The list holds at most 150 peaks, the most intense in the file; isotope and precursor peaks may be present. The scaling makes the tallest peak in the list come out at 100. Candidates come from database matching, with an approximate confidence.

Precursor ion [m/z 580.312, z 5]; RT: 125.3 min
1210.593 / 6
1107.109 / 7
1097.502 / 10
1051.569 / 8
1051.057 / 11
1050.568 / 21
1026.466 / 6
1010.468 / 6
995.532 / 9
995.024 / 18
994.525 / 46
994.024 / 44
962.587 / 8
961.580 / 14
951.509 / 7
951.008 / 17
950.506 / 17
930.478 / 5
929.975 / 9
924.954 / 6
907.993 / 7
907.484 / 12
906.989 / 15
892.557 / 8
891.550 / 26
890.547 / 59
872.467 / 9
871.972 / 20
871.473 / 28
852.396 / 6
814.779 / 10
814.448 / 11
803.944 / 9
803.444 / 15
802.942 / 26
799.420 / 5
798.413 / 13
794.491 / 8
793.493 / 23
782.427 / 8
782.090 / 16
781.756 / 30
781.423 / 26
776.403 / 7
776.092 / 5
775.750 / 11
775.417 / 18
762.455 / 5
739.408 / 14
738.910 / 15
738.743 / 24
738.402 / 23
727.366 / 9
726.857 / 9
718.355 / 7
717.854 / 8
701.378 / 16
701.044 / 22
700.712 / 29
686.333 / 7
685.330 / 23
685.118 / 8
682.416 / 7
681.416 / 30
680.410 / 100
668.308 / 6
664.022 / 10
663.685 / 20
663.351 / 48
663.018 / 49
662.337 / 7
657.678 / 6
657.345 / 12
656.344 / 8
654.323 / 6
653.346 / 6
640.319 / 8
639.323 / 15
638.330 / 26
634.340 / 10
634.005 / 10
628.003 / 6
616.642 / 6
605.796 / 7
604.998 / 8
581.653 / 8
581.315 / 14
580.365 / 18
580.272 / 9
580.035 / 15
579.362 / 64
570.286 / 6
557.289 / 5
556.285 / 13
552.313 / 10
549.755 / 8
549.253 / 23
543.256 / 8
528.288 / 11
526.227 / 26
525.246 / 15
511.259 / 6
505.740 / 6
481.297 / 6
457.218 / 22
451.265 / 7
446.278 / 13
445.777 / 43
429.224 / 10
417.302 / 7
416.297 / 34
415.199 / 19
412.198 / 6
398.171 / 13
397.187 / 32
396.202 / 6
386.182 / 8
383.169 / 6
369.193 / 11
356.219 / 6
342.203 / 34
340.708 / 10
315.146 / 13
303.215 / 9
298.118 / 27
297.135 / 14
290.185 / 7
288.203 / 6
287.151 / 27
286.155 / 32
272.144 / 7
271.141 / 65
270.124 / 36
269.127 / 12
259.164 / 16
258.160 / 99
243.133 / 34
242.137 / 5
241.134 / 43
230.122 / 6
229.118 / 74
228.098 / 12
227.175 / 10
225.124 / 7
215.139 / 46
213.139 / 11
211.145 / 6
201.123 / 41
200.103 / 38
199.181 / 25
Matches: {"AAQWVELLSSAHQTREEAPLTYLRK": "99%"}
Chemical formula: C129H205N37O39
Calculated monoisotopic mass: 2896.5195 Da
Share of listed intensity explained: 72%
Measured neutral mass: 2896.524 Da
Ion assignments: 680.410 y_5 | 258.160 internal WV-CO | 229.118 internal VE | 271.141 b_3 | 890.547 y_7 | 663.018 y_17 3+ | 663.351 y_17 3+ isotope | 215.139 internal LT | 994.525 y_17 2+ isotope | 994.024 y_17 2+ | 445.777 y_7 2+ | 201.123 internal LS | 200.103 internal AQ | 243.133 internal EL | 416.297 y_3 | 342.203 internal VEL | 286.155 internal WV | 397.187 internal WVE-H2O | 681.416 y_5 isotope | 781.756 y_20 3+ isotope | 700.712 y_18 3+ | 871.473 y_14 2+ | 287.151 internal QW-CO | 781.423 y_20 3+ | 638.330 b_12-H2O 2+ | 802.942 y_13 2+ | 891.550 y_7 isotope | 199.181 internal LL-CO | 738.743 y_19 3+ isotope | 738.402 y_19 3+ | 793.493 y_6 | 685.330 b_6 | 457.218 b_4 | 701.044 y_18 3+ isotope | 1050.568 y_18 2+ | 871.972 y_14 2+ isotope | 663.685 y_17 3+ 2nd isotope | 415.199 internal WVE | 995.024 y_17 2+ 2nd isotope | 951.008 y_16 2+ isotope | 950.506 y_16 2+ | 259.164 internal WV-CO isotope | 701.378 y_18 3+ 2nd isotope | 782.090 y_20 3+ 2nd isotope | 906.989 y_15 2+ | 803.444 y_13 2+ isotope | 961.580 y_8 | 556.285 b_5 | 315.146 internal QW | 446.278 y_7 2+ isotope | 798.413 b_7 | 907.484 y_15 2+ isotope | 814.448 y_21 3+ | 814.779 y_21 3+ isotope | 634.005 y_16 3+ | 634.340 y_16 3+ isotope | 227.175 internal LL | 340.708 y_5 2+ | 429.224 a_4 | 664.022 y_17 3+ 3rd isotope | 995.532 y_17 2+ 3rd isotope | 872.467 y_14 2+ 2nd isotope | 303.215 y_2 | 803.944 y_13 2+ 2nd isotope | 543.256 internal QWVE | 962.587 y_8 isotope | 794.491 y_6 isotope | 892.557 y_7 2nd isotope | 386.182 internal AQW | 604.998 y_15 3+ | 782.427 y_20 3+ 3rd isotope | 1107.109 y_19 2+ | 290.185 y_4 2+ | 272.144 b_3 isotope | 225.124 internal EL-H2O | 417.302 y_3 isotope | 686.333 b_6 isotope | 682.416 y_5 2nd isotope | 951.509 y_16 2+ 2nd isotope | 907.993 y_15 2+ 2nd isotope | 356.219 internal ELL | 230.122 internal VE isotope | 211.145 internal PL | 481.297 y_8 2+ | 668.308 b_6-NH3 | 383.169 internal SSAH | 557.289 b_5 isotope | 799.420 b_7 isotope

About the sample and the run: The study covers Leishmania tarentolae and Trypanosoma cruzi cruzi. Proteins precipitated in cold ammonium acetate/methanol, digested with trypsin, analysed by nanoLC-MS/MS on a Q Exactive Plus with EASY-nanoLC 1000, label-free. Digestion: trypsin.